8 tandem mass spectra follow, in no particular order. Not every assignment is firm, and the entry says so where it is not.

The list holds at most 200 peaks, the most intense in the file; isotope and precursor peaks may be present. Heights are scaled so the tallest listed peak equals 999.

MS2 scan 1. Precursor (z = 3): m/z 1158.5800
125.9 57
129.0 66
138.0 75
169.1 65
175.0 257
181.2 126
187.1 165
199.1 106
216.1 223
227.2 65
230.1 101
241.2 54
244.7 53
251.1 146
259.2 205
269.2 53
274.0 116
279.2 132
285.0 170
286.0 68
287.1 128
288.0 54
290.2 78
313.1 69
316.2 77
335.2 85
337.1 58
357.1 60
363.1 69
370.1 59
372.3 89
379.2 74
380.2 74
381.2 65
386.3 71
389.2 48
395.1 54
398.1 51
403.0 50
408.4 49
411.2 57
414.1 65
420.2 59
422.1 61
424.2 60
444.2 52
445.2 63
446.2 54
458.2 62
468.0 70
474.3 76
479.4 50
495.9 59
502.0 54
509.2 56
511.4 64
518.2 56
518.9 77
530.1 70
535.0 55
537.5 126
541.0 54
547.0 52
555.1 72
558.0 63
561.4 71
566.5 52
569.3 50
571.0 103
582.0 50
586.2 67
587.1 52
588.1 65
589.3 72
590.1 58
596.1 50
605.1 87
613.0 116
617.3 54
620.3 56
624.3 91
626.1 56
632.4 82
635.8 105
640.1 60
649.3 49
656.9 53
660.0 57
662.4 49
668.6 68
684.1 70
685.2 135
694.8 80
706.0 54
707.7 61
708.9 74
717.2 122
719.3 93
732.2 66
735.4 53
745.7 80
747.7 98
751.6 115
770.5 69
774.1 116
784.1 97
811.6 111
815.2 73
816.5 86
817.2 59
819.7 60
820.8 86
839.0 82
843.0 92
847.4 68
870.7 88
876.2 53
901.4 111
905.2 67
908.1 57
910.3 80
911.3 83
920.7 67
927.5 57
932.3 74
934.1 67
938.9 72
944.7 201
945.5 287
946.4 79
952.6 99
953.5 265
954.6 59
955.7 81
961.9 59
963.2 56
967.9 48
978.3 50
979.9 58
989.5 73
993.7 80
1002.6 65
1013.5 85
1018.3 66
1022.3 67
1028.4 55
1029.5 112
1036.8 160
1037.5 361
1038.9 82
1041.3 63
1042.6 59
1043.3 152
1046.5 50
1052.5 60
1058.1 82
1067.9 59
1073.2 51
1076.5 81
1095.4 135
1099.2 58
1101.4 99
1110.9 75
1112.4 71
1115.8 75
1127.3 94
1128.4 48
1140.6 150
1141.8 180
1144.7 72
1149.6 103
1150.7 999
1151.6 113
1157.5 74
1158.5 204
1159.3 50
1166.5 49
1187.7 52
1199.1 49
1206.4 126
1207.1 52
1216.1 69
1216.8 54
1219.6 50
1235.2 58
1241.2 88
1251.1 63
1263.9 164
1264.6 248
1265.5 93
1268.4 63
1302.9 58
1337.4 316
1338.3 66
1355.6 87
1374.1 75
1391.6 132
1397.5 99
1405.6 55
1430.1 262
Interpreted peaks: none
Hits: unidentified

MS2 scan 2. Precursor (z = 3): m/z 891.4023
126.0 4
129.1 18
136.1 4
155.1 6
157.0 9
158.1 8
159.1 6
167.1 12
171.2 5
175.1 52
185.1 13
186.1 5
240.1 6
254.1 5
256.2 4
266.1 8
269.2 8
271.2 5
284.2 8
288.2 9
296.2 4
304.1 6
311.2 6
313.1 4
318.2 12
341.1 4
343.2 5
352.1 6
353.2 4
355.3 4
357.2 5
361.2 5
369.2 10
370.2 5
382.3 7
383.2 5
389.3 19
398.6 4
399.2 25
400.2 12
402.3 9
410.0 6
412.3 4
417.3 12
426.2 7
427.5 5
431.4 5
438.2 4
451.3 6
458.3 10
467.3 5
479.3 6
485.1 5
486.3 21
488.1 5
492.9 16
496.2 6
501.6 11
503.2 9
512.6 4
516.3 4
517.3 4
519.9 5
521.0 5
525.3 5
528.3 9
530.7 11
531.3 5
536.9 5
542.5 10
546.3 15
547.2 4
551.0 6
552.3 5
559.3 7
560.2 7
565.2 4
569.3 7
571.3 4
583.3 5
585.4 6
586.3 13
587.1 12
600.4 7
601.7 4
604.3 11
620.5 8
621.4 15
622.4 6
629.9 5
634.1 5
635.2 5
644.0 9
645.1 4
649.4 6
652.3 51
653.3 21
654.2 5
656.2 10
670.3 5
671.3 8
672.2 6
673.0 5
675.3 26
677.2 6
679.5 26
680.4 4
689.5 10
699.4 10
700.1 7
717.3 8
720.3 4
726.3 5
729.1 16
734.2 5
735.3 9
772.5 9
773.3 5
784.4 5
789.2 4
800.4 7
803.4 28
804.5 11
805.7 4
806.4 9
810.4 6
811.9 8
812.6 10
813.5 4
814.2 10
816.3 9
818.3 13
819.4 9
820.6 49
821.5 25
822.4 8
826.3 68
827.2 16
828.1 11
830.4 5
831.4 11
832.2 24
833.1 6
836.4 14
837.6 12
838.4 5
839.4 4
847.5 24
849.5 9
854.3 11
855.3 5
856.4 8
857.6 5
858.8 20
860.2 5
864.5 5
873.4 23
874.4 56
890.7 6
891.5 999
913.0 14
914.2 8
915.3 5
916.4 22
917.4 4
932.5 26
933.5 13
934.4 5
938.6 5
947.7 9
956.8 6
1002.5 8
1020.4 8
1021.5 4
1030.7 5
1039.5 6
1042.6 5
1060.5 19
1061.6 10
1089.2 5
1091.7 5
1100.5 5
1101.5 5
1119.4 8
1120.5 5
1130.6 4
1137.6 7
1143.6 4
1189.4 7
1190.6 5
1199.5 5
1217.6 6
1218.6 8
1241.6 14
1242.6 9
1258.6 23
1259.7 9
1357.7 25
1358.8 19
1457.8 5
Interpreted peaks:
175.1	y_1
304.1	y_2
417.3	y_3
546.3	y_4
675.3	y_5
803.4	y_6
932.5	y_7
1060.5	y_8
1137.6	y_19^2
129.1	b_2
399.2	b_5
496.2	b_6
583.3	b_7
847.5	b_9
516.3	b_11^2
1217.6	b_13
528.3	y_4-18
1042.6	y_8-18
1258.6	y_10-98
629.9	y_10-98^2
1357.7	y_11-98
864.5	y_15-98^2
382.3	b_5-17
479.3	b_6-17
652.3	b_8-98
830.4	b_9-17
836.4	b_10-98
916.4	b_10-18
1100.5	b_12-18
1101.5	b_12-17
1199.5	b_13-18
858.8	p-98^3
547.2	y_4 isotope
653.3	b_8-98 isotope
804.5	y_6 isotope
917.4	b_10-18 isotope
1061.6	y_8 isotope
1259.7	y_10-98 isotope
1358.8	y_11-98 isotope
Hits: {"AGGGRPSS[+79.9663]PSPSVVS[+79.9663]EKEKEELER": 0.40, "AGGGRPSSPS[+79.9663]PSVVS[+79.9663]EKEKEELER": 0.30, "AGGGRPS[+79.9663]SPSPSVVS[+79.9663]EKEKEELER": 0.15, "AGGGRPSSPSPS[+79.9663]VVS[+79.9663]EKEKEELER": 0.10}
Positional isomers that this scan does not fully resolve.
Protein match: Calcium-dependent secretion activator 1 (Cadps, Q80TJ1)

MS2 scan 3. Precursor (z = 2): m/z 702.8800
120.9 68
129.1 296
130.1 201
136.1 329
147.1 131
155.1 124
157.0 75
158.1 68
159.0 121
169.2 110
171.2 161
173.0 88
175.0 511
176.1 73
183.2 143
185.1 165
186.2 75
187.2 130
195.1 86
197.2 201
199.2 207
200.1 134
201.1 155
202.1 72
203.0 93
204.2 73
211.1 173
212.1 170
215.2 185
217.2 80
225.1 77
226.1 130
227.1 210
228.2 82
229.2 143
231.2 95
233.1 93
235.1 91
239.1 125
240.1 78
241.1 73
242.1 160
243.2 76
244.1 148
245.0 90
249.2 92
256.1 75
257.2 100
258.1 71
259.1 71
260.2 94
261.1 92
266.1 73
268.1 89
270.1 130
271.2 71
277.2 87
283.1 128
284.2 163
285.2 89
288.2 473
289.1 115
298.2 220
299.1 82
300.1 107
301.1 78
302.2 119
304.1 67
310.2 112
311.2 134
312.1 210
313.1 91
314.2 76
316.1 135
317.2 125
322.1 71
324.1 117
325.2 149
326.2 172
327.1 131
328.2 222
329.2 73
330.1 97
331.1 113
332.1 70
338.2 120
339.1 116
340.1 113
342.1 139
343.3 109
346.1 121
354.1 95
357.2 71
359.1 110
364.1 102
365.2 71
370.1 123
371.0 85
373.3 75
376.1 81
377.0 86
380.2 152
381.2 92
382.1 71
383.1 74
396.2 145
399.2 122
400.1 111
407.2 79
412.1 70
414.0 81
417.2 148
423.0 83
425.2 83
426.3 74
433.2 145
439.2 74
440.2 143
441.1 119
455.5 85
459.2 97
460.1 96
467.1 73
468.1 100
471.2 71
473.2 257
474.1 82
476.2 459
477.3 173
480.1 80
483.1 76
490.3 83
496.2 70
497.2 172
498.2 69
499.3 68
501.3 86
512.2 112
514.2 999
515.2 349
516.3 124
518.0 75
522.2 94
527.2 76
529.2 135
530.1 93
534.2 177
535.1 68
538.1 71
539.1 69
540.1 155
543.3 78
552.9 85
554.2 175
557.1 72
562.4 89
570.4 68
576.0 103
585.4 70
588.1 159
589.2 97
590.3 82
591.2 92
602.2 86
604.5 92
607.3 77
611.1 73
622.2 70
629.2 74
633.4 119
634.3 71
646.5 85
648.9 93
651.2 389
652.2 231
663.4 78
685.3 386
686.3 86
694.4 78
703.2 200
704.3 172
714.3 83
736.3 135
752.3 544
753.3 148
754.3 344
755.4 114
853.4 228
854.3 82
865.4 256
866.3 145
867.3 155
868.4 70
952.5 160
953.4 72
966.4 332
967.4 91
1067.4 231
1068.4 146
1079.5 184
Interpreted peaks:
175.0	y_1
288.2	y_2
514.2	y_4
752.3	y_6
865.4	y_7
540.1	b_7
270.1	y_2-18
497.2	y_4-17
966.4	y_10-98
522.2	b_7-18
226.1	a_3
370.1	a_5
498.2	y_4-17 isotope
515.2	y_4 isotope
753.3	y_6 isotope
866.3	y_7 isotope
967.4	y_10-98 isotope
Hits: {"VGPSGAALGT[+79.9663]LILR": 0.95}
Theoretical neutral mass: 1403.7538 Da | Protein match: Serine/threonine-protein kinase 11-interacting protein (Stk11ip, Q3TAA7)

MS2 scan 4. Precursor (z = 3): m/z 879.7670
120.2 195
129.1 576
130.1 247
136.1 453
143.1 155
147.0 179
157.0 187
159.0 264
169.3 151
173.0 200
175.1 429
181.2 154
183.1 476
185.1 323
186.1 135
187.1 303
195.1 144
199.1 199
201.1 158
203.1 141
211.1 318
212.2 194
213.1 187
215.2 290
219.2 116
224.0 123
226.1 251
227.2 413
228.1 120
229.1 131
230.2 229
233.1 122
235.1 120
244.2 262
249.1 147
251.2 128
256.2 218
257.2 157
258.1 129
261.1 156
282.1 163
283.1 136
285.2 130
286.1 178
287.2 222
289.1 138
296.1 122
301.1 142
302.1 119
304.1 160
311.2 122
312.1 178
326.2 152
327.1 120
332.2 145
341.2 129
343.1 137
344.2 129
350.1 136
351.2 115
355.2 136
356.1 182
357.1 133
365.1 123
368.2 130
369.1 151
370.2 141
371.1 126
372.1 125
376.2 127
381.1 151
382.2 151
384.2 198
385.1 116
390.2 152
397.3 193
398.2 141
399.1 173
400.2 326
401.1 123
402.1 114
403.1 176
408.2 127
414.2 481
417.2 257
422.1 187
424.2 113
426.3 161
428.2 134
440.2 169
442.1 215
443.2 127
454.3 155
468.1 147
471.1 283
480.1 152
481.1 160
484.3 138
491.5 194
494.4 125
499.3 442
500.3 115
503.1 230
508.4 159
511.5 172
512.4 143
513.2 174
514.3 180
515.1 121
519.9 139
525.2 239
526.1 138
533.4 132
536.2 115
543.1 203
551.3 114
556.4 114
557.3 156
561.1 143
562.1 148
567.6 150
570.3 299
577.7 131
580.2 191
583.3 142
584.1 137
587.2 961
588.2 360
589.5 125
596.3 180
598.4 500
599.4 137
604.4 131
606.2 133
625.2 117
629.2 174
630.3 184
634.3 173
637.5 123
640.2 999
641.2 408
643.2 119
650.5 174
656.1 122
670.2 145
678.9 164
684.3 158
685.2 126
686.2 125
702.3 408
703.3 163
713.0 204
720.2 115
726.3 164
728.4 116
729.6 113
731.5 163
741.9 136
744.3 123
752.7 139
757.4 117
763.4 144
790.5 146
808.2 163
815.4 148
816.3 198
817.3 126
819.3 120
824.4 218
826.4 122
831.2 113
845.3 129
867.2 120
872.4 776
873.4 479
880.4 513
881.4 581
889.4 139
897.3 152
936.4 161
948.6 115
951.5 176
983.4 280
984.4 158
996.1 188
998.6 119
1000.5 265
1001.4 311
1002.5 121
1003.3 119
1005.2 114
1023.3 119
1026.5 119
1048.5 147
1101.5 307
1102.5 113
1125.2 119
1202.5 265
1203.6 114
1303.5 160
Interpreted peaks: none
Hits: unknown

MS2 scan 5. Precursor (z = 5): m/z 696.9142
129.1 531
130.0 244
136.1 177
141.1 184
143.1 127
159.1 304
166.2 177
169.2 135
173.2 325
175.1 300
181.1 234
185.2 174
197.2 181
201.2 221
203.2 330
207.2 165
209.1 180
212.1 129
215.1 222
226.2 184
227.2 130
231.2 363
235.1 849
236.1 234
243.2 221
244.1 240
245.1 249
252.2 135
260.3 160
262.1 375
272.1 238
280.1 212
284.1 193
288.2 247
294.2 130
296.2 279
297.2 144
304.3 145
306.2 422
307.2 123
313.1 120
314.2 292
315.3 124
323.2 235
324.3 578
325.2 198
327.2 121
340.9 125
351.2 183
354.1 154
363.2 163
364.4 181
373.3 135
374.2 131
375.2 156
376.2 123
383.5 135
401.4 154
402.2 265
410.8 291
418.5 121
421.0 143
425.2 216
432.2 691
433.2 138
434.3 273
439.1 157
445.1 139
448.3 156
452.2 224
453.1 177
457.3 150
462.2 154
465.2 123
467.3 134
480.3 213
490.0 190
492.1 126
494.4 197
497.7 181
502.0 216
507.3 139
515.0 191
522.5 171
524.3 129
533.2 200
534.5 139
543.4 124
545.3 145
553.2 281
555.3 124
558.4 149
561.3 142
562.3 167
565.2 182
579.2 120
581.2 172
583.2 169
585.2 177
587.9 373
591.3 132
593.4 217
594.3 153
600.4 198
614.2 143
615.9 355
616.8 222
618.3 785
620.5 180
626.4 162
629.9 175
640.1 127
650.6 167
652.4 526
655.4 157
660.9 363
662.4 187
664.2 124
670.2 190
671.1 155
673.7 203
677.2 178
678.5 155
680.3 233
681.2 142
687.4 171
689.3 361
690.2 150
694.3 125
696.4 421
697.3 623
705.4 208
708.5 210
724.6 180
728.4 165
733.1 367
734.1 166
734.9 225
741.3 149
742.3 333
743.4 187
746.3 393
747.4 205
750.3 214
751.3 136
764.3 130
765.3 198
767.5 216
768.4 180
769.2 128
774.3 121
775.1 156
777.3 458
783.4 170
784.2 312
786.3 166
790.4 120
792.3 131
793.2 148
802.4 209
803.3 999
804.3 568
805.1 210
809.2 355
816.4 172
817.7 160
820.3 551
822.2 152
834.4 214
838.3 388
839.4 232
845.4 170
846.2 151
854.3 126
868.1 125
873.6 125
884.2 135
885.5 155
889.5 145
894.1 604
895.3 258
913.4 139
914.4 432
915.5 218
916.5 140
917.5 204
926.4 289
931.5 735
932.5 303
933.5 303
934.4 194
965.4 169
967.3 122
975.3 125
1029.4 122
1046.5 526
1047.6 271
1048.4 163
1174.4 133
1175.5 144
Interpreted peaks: none
Hits: none found

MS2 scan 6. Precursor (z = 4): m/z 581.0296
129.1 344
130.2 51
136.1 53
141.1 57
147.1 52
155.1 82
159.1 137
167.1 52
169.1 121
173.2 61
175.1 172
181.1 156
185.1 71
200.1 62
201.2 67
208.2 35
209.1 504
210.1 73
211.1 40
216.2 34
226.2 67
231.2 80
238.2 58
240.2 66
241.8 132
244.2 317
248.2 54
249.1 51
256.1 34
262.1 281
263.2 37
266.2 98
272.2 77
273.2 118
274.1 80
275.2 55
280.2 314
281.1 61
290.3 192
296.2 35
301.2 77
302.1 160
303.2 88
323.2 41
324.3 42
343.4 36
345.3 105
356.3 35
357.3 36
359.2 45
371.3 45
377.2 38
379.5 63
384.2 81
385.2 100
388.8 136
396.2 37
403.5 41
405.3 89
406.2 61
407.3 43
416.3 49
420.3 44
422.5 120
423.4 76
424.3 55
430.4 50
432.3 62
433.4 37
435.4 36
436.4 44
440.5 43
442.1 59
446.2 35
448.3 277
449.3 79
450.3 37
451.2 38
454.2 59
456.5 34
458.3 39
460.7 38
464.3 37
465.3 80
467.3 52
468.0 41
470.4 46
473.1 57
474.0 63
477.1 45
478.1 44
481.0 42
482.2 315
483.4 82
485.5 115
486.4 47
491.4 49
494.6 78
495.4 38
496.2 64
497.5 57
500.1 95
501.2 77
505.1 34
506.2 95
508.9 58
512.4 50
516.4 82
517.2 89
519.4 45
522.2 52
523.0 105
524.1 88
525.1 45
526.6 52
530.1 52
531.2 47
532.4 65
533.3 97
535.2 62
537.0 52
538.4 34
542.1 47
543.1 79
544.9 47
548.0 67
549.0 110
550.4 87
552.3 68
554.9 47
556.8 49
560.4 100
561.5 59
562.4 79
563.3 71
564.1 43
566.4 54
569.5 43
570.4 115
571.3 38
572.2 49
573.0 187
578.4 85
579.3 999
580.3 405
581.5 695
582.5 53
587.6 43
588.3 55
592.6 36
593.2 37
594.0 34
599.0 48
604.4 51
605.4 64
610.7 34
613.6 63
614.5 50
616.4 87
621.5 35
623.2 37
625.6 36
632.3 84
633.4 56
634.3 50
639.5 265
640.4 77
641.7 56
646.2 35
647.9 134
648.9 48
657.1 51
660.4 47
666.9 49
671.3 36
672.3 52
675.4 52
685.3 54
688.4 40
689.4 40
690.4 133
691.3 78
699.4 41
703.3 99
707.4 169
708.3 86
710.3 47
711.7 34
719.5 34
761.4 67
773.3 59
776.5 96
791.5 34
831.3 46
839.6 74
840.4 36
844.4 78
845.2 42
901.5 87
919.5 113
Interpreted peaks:
175.1	y_1
385.2	y_3
482.2	y_4
290.3	y_5^2
707.4	y_6
844.4	y_7
209.1	b_2
280.2	b_3
377.2	b_4
448.3	b_5
632.3	b_7
703.3	b_8
464.3	y_4-18
262.1	b_3-18
181.1	a_2
690.4	y_6-17 or b_14-98^2
449.3	b_5 isotope
483.4	y_4 isotope
708.3	y_6 isotope
Hits: {"HAAPAPSAKS[+79.9663]S[+79.9663]PSKHQPPPIR": 0.40, "HAAPAPSAKSS[+79.9663]PS[+79.9663]KHQPPPIR": 0.25, "HAAPAPSAKS[+79.9663]SPS[+79.9663]KHQPPPIR": 0.25}
Positional isomers that this scan does not fully resolve.
Protein match: Dihydropyrimidinase-related protein 1 (Crmp1, P97427)

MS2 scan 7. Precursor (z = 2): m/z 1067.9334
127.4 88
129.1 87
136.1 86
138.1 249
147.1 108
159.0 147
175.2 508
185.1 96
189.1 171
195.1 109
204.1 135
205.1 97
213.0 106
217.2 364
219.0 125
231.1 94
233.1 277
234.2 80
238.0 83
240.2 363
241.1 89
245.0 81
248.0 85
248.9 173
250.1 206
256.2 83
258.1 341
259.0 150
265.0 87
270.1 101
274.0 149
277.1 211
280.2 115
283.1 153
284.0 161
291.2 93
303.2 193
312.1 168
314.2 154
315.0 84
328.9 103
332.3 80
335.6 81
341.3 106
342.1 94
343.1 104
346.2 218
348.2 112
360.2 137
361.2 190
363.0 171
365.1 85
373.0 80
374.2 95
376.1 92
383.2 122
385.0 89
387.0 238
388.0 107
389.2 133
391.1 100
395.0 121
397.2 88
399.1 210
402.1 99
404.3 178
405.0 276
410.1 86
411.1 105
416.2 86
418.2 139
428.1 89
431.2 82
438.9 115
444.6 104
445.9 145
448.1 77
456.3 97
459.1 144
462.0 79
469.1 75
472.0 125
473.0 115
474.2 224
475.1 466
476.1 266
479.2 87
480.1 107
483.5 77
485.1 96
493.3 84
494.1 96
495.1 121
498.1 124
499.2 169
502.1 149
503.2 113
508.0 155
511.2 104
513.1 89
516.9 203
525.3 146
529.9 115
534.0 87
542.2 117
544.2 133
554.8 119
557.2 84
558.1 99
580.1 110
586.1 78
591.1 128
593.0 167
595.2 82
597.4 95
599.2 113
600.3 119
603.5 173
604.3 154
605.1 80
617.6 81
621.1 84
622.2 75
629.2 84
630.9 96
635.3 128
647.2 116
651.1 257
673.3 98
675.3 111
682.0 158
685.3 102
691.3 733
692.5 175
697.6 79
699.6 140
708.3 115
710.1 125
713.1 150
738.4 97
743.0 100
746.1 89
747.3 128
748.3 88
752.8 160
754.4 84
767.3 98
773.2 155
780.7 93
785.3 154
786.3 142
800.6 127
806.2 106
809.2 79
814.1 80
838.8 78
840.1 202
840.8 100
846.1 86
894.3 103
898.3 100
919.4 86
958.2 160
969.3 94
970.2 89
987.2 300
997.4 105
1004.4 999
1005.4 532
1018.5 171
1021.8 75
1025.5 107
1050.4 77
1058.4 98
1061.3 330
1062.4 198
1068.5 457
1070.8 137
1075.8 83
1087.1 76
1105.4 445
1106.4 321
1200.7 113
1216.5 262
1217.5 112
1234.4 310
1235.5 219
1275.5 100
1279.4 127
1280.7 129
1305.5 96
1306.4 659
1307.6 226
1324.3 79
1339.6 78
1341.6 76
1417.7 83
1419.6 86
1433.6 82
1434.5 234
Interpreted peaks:
175.2	y_1
303.2	y_2
404.3	y_3
475.1	y_4
691.3	y_6
806.2	y_7
1004.4	y_9
217.2	b_2
346.2	b_3
474.2	b_4
621.1	b_5
586.1	y_5-18
1216.5	y_11-98
1433.6	b_13-98
189.1	a_2
1005.4	y_9 isotope
1217.5	y_11-98 isotope
Hits: {"ICEQFEAET[+79.9663]PTDSEATQR": 0.98}
Theoretical neutral mass: 2133.8562 Da | Protein match: Peroxisomal biogenesis factor 19 (Pex19, Q8VCI5)

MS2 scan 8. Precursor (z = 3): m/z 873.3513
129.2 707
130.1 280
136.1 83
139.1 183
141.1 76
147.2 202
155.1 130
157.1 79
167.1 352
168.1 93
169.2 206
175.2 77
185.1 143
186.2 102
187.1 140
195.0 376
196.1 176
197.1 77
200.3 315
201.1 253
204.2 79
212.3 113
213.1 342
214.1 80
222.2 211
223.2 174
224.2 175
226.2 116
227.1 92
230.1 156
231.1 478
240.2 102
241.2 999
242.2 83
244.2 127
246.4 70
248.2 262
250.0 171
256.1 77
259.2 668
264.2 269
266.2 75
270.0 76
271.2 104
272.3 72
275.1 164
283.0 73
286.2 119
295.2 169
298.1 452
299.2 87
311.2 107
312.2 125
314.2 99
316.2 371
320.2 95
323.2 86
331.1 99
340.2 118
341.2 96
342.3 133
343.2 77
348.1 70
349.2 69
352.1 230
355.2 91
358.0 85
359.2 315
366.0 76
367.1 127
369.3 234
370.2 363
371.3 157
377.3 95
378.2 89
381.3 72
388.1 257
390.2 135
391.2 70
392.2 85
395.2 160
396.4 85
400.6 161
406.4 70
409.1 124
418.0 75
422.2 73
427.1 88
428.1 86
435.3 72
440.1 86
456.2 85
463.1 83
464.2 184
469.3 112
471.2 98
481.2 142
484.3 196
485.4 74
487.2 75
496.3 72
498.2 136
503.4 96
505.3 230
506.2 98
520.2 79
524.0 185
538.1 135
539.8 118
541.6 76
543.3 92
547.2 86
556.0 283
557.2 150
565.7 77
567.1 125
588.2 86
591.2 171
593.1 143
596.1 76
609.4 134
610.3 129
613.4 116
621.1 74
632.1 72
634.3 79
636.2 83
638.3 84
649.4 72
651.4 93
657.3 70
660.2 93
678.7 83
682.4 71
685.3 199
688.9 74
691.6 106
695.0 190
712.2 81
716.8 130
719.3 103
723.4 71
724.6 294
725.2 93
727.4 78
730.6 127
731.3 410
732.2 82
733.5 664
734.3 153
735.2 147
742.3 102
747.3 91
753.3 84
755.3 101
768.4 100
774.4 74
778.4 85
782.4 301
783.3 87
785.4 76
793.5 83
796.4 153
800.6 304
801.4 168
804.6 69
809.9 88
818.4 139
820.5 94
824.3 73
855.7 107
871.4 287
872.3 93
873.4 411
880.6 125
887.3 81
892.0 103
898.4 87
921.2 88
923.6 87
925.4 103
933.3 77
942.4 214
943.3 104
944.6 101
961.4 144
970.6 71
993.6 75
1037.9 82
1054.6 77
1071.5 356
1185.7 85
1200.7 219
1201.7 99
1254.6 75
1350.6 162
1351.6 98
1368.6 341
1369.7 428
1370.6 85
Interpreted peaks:
147.2	y_1
248.2	y_2
377.3	y_3
505.3	y_4
634.3	y_5
731.3	y_6
898.4	y_7
1369.7	y_12
782.4	y_14^2
259.2	b_2
388.1	b_3
129.2	y_1-18
1071.5	y_10-98
241.2	b_2-18
370.2	b_3-18
231.1	a_2
733.5	y_14-98^2 or y_13^2
506.2	y_4 isotope
732.2	y_6 isotope
1370.6	y_12 isotope
Hits: {"EEEEGAAATS[+79.9663]PPAEEAAS[+79.9663]PEKETK": 0.75, "EEEEGAAAT[+79.9663]SPPAEEAAS[+79.9663]PEKETK": 0.20}
Positional isomers that this scan does not fully resolve.
Protein match: Neurofilament heavy polypeptide (Nefh, P19246)

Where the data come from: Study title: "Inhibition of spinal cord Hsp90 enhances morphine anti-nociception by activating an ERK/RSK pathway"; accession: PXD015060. The specimen is from Mus musculus. Instrument: Orbitrap Fusion Lumos. Fragment tolerance: 0.5 m/z.